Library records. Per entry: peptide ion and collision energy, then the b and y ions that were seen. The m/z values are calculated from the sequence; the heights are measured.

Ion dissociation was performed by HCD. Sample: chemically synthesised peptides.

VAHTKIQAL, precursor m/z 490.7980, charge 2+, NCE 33
{132.10, 310} (y1)
{171.11, 150} (b2)
{203.14, 320} (y2)
{269.16, 20} (b5 2+)
{308.17, 380} (b3)
{325.70, 20} (b6 2+)
{331.20, 170} (y3)
{389.73, 30} (b7 2+)
{405.75, 999} (y7 2+)
{409.22, 150} (b4)
{425.25, 100} (b8 2+)
{441.26, 390} (y8 2+)
{444.28, 70} (y4)
{537.31, 90} (b5)
{572.38, 120} (y5)
{650.40, 90} (b6)
{673.42, 390} (y6)
{778.46, 80} (b7)
{810.48, 170} (y7)
{849.49, 40} (b8)
{881.52, 40} (y8)

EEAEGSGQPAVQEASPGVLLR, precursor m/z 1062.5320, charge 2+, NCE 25
{175.12, 50} (y1)
{259.09, 20} (b2)
{288.20, 30} (y2)
{330.13, 20} (b3)
{401.29, 110} (y3)
{459.17, 40} (b4)
{603.23, 30} (b6)
{654.43, 370} (y6)
{668.88, 100} (y13 2+)
{741.46, 190} (y7)
{788.31, 280} (b8)
{812.50, 100} (y8)
{833.45, 90} (y17 2+)
{897.97, 60} (y18 2+)
{933.49, 80} (y19 2+)
{941.54, 120} (y9)
{956.40, 50} (b10)
{1055.46, 110} (b11)
{1069.60, 300} (y10)
{1168.67, 100} (y11)
{1239.71, 30} (y12)
{1312.57, 20} (b13)
{1336.76, 999} (y13)
{1383.60, 50} (b14)
{1464.82, 50} (y14)
{1470.63, 70} (b15)
{1521.84, 80} (y15)
{1665.89, 30} (y17)

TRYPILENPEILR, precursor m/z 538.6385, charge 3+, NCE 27
{175.12, 50} (y1)
{258.16, 30} (b2)
{259.64, 120} (b4 2+)
{288.20, 60} (y2)
{314.19, 729} (y5 2+)
{316.18, 40} (b5 2+)
{371.22, 100} (y6 2+)
{372.72, 100} (b6 2+)
{401.29, 130} (y3)
{421.22, 190} (b3)
{435.74, 10} (y7 2+)
{437.25, 130} (b7 2+)
{492.28, 10} (y8 2+)
{494.27, 40} (b8 2+)
{518.27, 20} (b4)
{530.33, 150} (y4)
{627.38, 999} (y5)
{631.36, 819} (b5)
{741.43, 380} (y6)
{744.44, 450} (b6)
{870.47, 200} (y7)
{873.48, 360} (b7)
{983.55, 80} (y8)
{987.53, 230} (b8)

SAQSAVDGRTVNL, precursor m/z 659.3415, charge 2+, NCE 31
{132.10, 30} (y1)
{159.08, 160} (b2)
{246.14, 80} (y2)
{287.14, 260} (b3)
{374.17, 100} (b4)
{445.20, 110} (b5)
{544.27, 40} (b6)
{659.38, 999} (y6)
{774.41, 889} (y7)
{873.48, 789} (y8)
{944.52, 310} (y9)
{1031.55, 450} (y10)
{1072.54, 70} (b11)

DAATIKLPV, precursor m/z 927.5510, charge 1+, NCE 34
{187.07, 154} (b2)
{215.14, 338} (y2)
{258.11, 323} (b3)
{328.22, 61} (y3)
{359.16, 983} (b4)
{456.32, 154} (y4)
{472.24, 277} (b5)
{600.34, 92} (b6)
{713.42, 999} (b7)
{810.47, 31} (b8)

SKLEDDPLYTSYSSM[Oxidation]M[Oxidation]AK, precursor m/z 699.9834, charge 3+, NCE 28
{147.11, 150} (y1)
{216.13, 150} (b2)
{218.15, 40} (y2)
{329.22, 60} (b3)
{365.19, 60} (y3)
{393.19, 120} (b7 2+)
{425.18, 110} (y7 2+)
{458.26, 60} (b4)
{512.22, 60} (y4)
{519.22, 50} (y9 2+)
{531.26, 110} (b9 2+)
{573.29, 140} (b5)
{581.78, 100} (b10 2+)
{599.25, 300} (y5)
{600.75, 60} (y10 2+)
{686.28, 799} (y6)
{688.31, 380} (b6)
{705.82, 60} (y12 2+)
{785.37, 340} (b7)
{849.35, 450} (y7)
{898.45, 999} (b8)
{936.38, 420} (y8)
{1037.43, 310} (y9)
{1061.52, 360} (b9)
{1162.56, 100} (b10)
{1200.49, 110} (y10)
{1249.59, 100} (b11)

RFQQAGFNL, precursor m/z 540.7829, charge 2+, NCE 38
{132.10, 260} (y1)
{246.14, 150} (y2)
{280.65, 100} (b4 2+)
{304.18, 100} (b2)
{316.17, 60} (b5 2+)
{344.68, 20} (b6 2+)
{432.24, 250} (b3)
{560.29, 450} (b4)
{631.33, 280} (b5)
{688.35, 999} (b6)
{835.42, 330} (b7)
{949.46, 180} (b8)

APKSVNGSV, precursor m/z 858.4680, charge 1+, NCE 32
{169.10, 589} (b2)
{297.19, 889} (b3)
{376.18, 170} (y4)
{384.22, 999} (b4)
{483.29, 999} (b5)
{562.28, 160} (y6)
{597.34, 789} (b6)
{654.36, 490} (b7)
{690.38, 729} (y7)
{741.39, 619} (b8)
{787.43, 849} (y8)

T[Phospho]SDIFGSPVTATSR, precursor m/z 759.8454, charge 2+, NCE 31
{175.12, 30} (y1)
{262.15, 30} (y2)
{269.05, 20} (b2)
{363.20, 40} (y3)
{366.21, 40} (y7 2+)
{384.08, 80} (b3)
{434.24, 40} (y4)
{497.16, 10} (b4)
{535.28, 100} (y5)
{568.31, 40} (y11 2+)
{634.35, 20} (y6)
{731.40, 649} (y7)
{818.44, 260} (y8)
{875.46, 999} (y9)
{1022.53, 989} (y10)
{1135.61, 410} (y11)
{1250.64, 40} (y12)
{1337.67, 50} (y13)

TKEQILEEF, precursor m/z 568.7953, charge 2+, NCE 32
{166.09, 999} (y1)
{230.15, 60} (b2)
{295.13, 50} (y2)
{359.19, 40} (b3)
{424.17, 10} (y3)
{487.25, 60} (b4)
{600.34, 150} (b5)
{713.42, 100} (b6)
{842.46, 120} (b7)
{971.50, 60} (b8)

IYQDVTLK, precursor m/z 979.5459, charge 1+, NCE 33
{147.11, 230} (y1)
{260.20, 170} (y2)
{277.15, 310} (b2)
{361.24, 999} (y3)
{405.21, 380} (b3)
{460.31, 599} (y4)
{520.24, 919} (b4)
{575.34, 340} (y5)
{619.31, 300} (b5)
{703.40, 250} (y6)
{720.36, 270} (b6)
{866.46, 270} (y7)